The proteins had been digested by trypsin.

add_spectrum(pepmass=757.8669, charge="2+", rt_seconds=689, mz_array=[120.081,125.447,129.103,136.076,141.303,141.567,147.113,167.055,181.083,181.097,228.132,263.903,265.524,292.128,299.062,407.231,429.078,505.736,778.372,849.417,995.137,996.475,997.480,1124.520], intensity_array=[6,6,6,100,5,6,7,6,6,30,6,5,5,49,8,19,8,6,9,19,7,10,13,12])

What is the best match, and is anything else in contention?
YQVQFAGGQEPYK
Reliability: 99%

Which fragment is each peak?
120.081: Imm-F
129.103: y1-H2O
136.076: Imm-Y
147.113: y1
228.132: internal QV
292.128: b2
407.231: y3
778.372: y7
849.417: y8
996.475: y9

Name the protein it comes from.
Uncharacterized aminotransferase HP_0736 (HP_0736, O25436, Helicobacter pylori), residues 306 to 318.